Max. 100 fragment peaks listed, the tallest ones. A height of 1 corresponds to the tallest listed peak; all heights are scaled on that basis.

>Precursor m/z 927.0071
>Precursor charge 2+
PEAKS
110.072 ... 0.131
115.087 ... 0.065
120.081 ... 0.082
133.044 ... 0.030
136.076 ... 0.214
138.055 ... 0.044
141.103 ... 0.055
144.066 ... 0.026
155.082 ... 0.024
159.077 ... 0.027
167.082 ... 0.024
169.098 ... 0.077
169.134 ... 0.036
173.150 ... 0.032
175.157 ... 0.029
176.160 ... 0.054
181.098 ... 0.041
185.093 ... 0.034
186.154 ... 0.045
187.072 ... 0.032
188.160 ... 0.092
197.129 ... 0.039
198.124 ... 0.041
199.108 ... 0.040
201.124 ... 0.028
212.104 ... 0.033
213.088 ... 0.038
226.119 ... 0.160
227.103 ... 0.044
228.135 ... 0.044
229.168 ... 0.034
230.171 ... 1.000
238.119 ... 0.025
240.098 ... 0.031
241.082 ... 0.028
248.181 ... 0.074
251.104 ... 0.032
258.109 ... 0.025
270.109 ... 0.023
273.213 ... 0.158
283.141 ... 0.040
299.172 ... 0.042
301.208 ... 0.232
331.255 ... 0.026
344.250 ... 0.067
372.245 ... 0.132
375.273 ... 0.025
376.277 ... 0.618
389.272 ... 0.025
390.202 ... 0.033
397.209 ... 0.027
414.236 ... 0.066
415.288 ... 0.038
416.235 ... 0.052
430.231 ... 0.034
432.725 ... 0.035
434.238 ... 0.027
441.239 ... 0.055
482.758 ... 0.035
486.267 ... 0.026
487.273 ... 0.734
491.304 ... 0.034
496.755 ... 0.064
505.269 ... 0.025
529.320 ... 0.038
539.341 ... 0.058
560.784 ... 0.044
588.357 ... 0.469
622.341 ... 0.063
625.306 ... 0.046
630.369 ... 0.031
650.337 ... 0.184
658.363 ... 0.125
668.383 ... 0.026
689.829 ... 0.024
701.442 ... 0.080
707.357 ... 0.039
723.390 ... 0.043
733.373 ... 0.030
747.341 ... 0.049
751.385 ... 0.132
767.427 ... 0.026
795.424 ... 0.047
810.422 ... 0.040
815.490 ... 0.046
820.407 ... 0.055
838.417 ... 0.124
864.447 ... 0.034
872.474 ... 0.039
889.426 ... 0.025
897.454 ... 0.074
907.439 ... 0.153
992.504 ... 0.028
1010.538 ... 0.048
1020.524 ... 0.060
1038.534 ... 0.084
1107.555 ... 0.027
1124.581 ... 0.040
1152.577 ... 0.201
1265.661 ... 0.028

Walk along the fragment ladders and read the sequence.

In neutral form, the 2+ precursor at m/z 927.0071 has a mass of 1852.000 Da.

y ions: C-terminus first, starting mass water plus a proton (19.018):
y1 376.277: +357.259 = K(+229.16)
y2 491.304: +115.027 = D
y3 588.357: +97.053 = P
y4 701.442: +113.085 = L/I
y5 815.490: +114.048 = N
Delta mass, final y ion to intact peptide (MH+): 1037.52 = a gap, not read here

b series, N-terminal residue first, counted from a proton (1.007):
b1 301.208: +300.201 = A with the terminal +229.16
b2 372.245: +71.037 = A
b3 487.273: +115.028 = a mass that would fit D
b4 650.337: +163.064 = Y
b5 751.385: +101.048 = T
b6 838.417: +87.032 = S
b8 1038.534: +200.117 = a gap that fits L/I + S, or T + V (order open)
b9 1152.577: +114.043 = N
b10 1265.661: +113.084 = L/I
From the end of the b ladder to the whole peptide (MH+, less water): 569.34 = a gap, not read here

Together the steps give (tmt)-AA[gap 115.028]YTS[gap 200.117]NLPDK(tmt), with each open stretch written as its mass. Mass does not tell L from I, so L stands for either.

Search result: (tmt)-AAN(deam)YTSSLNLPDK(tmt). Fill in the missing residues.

N(deam) weighs 115.027, for the gap of 115.028.
SL weighs 200.116, for the gap of 200.117.
Whole peptide: calculated 1851.998 Da, measured 1852.000.

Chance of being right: 0.99
Fragment ions: cleaved tag = 230.171, b3 = 487.273, y1 = 376.277, y3 = 588.357, b1 = 301.208, imm. Y = 136.076, b9 = 1152.577, b4 = 650.337, a1 = 273.213, b7-H2O = 907.439, b2 = 372.245, b5 = 751.385, b6 = 838.417, b8 = 1038.534, y4 = 701.442, a2 = 344.250, a4 = 622.341, b8-H2O = 1020.524, b6-H2O = 820.407, a8 = 1010.538, y5 = 815.490, LN internal = 228.135, a5 = 723.390, a9 = 1124.581, a6 = 810.422, PD internal = 213.088, y2 = 491.304, PD-CO internal = 185.093, AN(deam) internal = 187.072, b5-H2O = 733.373, SL internal = 201.124, b10 = 1265.661, AN(deam)-CO internal = 159.077